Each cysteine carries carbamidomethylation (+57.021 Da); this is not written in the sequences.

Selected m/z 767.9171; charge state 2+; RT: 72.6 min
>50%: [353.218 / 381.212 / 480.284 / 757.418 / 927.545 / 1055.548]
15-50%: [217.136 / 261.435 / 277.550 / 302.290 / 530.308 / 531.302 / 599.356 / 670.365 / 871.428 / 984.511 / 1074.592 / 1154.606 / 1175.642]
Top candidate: [Gln->pyro-Glu]-QLGVVALNSHK[Acetyl]SEK
How sure: probable, 85%
Alternatives: [Gln->pyro-Glu]-QLGVVALNSHKSEK[Acetyl], unlikely, 5%
These differ only in where the modification sits.
Calculated mass: 1533.8151 Da
Share of listed intensity explained: 52%
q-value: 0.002
Order not fixed by the main ion series: Q1-V4, N8-S9, H10-K14
Labelled peaks, assuming the first:
353.218 → a4
381.212 → b4
480.284 → b5
670.365 → y5
871.428 → y7
984.511 → y8
1055.548 → y9
1154.606 → y10

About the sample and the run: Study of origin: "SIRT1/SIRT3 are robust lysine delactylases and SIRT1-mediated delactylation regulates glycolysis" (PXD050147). Taxonomy: Homo sapiens. The peptides come from proteins digested with trypsin. Instrument: Q Exactive HF; fragmentation: HCD.